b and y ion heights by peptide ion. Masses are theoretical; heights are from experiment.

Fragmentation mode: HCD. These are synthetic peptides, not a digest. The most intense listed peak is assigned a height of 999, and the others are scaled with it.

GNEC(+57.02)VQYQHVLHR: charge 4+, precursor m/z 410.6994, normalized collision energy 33
156.59  11 "y2++"
172.07  337 "b2"
175.12  704 "y1"
262.67  21 "y4++"
301.11  389 "b3"
312.18  526 "y2"
318.18  21 "y7+++"
331.20  662 "y5++"
395.23  74 "y6++"
425.26  999 "y3"
461.14  74 "b4"
476.76  400 "y7++"
524.33  736 "y4"
528.26  42 "y12+++"
540.79  116 "y8++"
560.21  42 "b5"
590.32  95 "y9++"
661.39  631 "y5"
789.45  137 "y6"
952.51  63 "y7"

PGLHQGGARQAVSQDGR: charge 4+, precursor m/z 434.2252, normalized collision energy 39
155.08  200 "b2"
175.12  210 "y1"
203.12  70 "b4++"
232.14  999 "y2"
267.15  30 "b5++"
268.17  30 "b3"
292.16  20 "b9+++"
334.85  20 "b10+++"
347.17  210 "y3"
358.52  30 "b11+++"
405.22  120 "b4"
437.74  90 "b9++"
475.23  100 "y4"
489.58  80 "y14+++"
501.77  190 "b10++"
533.28  30 "b5"
537.28  160 "b11++"
562.26  370 "y5"
572.79  70 "y11++"
586.82  40 "b12++"
601.31  380 "y12++"
647.33  20 "b7"
661.33  80 "y6"
665.33  250 "y13++"
718.36  30 "b8"
732.36  80 "y7"
733.86  30 "y14++"
860.42  80 "y8"
874.46  20 "b9"

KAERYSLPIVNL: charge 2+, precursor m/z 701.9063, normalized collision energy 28
132.10  40 "y1"
200.14  70 "b2"
246.14  619 "y2"
329.18  20 "b3"
345.21  250 "y3"
424.73  100 "b7++"
473.26  589 "b8++"
485.28  30 "b4"
529.80  899 "b9++"
555.35  390 "y5"
579.34  999 "b10++"
636.36  659 "b11++"
648.35  20 "b5"
668.43  20 "y6"
735.38  50 "b6"
848.46  669 "b7"
945.52  40 "b8"
1058.60  529 "b9"
1157.67  490 "b10"
1203.67  20 "y10"
1271.71  20 "b11"
1274.71  20 "y11"

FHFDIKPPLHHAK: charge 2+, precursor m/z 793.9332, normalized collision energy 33
147.11  20 "y1"
218.15  40 "y2"
285.13  999 "b2"
355.21  190 "y3"
432.20  280 "b3"
492.27  100 "y4"
547.23  350 "b4"
616.83  10 "b10++"
651.87  70 "y11++"
660.31  190 "b5"
685.36  30 "b11++"
702.40  70 "y6"
720.40  90 "y12++"
720.88  100 "b12++"
788.41  50 "b6"
799.46  849 "y7"
927.55  180 "y8"
1040.64  120 "y9"
1095.60  10 "b9"
1155.66  150 "y10"
1232.66  50 "b10"
1302.73  240 "y11"

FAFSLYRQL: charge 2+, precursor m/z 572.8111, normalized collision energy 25
132.10  20 "y1"
219.11  689 "b2"
260.16  30 "y2"
346.71  10 "y5++"
366.18  160 "b3"
416.26  160 "y3"
443.23  10 "b7++"
453.21  100 "b4"
463.76  350 "y7++"
499.28  10 "y8++"
507.26  50 "b8++"
566.30  60 "b5"
579.32  669 "y4"
692.41  400 "y5"
729.36  10 "b6"
779.44  879 "y6"
885.46  100 "b7"
926.51  999 "y7"
997.55  200 "y8"
1013.52  40 "b8"

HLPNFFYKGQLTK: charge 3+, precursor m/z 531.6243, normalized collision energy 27
147.11  70 "y1"
248.16  60 "y2"
251.15  470 "b2"
337.71  40 "y6++"
419.25  30 "y7++"
462.25  50 "b4"
492.78  30 "y8++"
546.32  150 "y5"
566.31  30 "y9++"
609.31  180 "b5"
616.81  40 "b10++"
623.33  40 "y10++"
671.86  999 "y11++"
673.36  20 "b11++"
674.42  100 "y6"
723.88  10 "b12++"
728.40  180 "y12++"
756.38  90 "b6"
837.48  150 "y7"
919.45  70 "b7"
984.55  50 "y8"
1131.62  20 "y9"

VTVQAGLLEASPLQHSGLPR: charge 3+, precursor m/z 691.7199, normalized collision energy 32
175.12  110 "y1"
201.12  619 "b2"
272.17  390 "y2"
300.19  20 "b3"
333.69  70 "y6++"
385.26  50 "y3"
397.72  30 "y7++"
428.25  70 "b4"
442.28  210 "y4"
454.26  60 "y8++"
499.29  70 "b5"
502.79  579 "y9++"
529.31  370 "y5"
546.30  320 "y10++"
556.31  30 "b6"
581.82  310 "y11++"
646.34  380 "y12++"
666.37  609 "y6"
702.88  480 "y13++"
759.43  120 "y14++"
787.94  390 "y15++"
794.43  260 "y7"
823.45  360 "y16++"
887.48  100 "y17++"
907.51  110 "y8"
937.02  70 "y18++"
987.54  80 "y19++"
1004.56  999 "y9"
1091.60  519 "y10"
1162.63  480 "y11"
1291.68  340 "y12"
1404.76  130 "y13"
1574.86  30 "y15"
1645.90  20 "y16"

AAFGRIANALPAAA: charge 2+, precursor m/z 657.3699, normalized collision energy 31
143.08  30 "b2"
161.09  80 "y2"
232.13  50 "y3"
329.18  819 "y4"
401.22  70 "b8++"
436.74  160 "b9++"
442.27  40 "y5"
493.28  50 "b10++"
503.27  20 "b5"
541.81  60 "b11++"
577.33  10 "b12++"
616.36  10 "b6"
687.39  30 "b7"
801.44  60 "b8"
872.47  310 "b9"
985.56  999 "b10"
1153.65  40 "b12"